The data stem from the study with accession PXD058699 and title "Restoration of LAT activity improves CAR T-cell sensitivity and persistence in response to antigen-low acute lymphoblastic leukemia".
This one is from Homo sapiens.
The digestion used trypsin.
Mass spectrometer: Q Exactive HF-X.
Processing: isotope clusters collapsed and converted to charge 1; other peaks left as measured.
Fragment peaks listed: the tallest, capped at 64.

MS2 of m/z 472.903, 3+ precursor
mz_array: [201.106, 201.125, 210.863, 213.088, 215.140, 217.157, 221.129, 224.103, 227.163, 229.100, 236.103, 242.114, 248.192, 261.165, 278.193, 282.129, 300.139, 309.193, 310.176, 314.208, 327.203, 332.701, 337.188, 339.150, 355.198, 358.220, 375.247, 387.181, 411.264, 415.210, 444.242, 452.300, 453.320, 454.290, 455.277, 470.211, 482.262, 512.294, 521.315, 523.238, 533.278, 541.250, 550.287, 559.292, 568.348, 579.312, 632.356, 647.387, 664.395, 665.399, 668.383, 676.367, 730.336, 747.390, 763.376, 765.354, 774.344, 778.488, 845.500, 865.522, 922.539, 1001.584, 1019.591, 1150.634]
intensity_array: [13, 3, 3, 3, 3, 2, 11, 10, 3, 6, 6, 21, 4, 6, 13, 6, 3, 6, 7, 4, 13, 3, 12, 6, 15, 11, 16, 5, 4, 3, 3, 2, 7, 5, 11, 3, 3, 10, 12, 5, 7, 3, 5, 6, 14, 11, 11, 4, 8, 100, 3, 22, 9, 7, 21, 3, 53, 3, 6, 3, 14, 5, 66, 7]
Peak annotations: 763.376 -> y6, 482.262 -> y8^2 +SL, 559.292 -> y10^2 +PG, 300.139 -> b3 +APM, 541.250 -> b6 +PGS, 453.320 -> y4-H3PO4, 533.278 -> y4-H2O, 227.163 -> y4-H3PO4^2, 568.348 -> y5-H3PO4, 665.399 -> y6-H3PO4, 778.488 -> y7-H3PO4, 865.522 -> y8-H3PO4, 922.539 -> y9-H3PO4, 1019.591 -> y10-H3PO4, 550.287 -> y10-H2O^2, 1150.634 -> y11-H3PO4, 282.129 -> b3-H2O, 523.238 -> b6-H2O, 201.106 -> int(PM-CO), 201.125 -> int(SL), 213.088 -> int(PD), 224.103 -> int(PGS-H2O), 229.100 -> int(PM), 242.114 -> int(PGS), 355.198 -> int(PGSL), 470.211 -> int(PMPGS)
Best match: APMPGSLPDS(+79.97)AR(+6.02)K(+4.03)
ID confidence: very high, 99%
Modified residues: phosphorylation on S10, a heavy SILAC label on R12 and a SILAC label on K13; Elemental formula: C50[13C]6H92[2H]4N17O21PS; Theoretical neutral mass: 1415.6877 Da; Share of listed intensity explained: 52%; Cleavages seen: 4 of 12; Source protein: KAT8 regulatory NSL complex subunit 1 (KANSL1, Q7Z3B3); Position in protein: 709-721; Species: Homo sapiens; Order not shown by the fragments: A1-M3, P4-G5, P8-K13